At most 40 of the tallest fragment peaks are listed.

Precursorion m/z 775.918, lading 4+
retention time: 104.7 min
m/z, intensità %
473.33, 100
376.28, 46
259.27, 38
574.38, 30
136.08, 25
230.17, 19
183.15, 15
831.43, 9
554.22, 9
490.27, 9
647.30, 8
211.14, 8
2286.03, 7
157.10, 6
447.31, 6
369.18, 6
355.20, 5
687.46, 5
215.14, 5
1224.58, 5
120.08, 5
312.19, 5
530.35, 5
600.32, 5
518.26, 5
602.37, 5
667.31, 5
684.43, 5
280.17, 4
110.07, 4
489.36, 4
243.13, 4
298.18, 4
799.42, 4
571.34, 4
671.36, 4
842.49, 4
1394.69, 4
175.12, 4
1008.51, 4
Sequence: SPLGYELAVTDIEVIHEATDYPITPK[+229.1629] (confidence 0.90)
Share of listed intensity explained: 71%
Backbone bonds with an ion: 9 of 25
From protein: Asparagine--tRNA ligase (asnS, P39772)
Residues: 81-106
Precursor neutral mass: 3099.643 Da
Order not shown by the fragments: S1-L3, L7-A8, V9-P22
Ion assignments: 110.07 imm(H), 136.08 imm(Y), 157.10 a(2)+, 183.15 internal-PL-CO, 211.14 internal-PL, 215.14 internal-IT, 230.17 cleaved tag, 243.13 internal-EL, 280.17 b(3)-H2O+, 298.18 b(3)+, 312.19 internal-PIT, 355.20 b(4)+, 376.28 y(1)+, 473.33 y(2)+, 490.27 a(5)+, 518.26 b(5)+, 574.38 y(3)+, 647.30 b(6)+, 687.46 y(4)+, 831.43 b(8)+

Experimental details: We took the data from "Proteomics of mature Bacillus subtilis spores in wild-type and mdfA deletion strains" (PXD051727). The sample under study is from Bacillus subtilis PY79. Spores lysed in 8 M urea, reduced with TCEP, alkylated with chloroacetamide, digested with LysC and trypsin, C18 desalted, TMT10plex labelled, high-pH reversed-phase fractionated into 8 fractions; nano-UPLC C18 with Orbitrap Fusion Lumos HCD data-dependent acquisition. Sample conditions: strain: PY79; material: mature spores; extract: high pH reversed-phase peptide fraction; fraction: 2. For digestion, trypsin was used.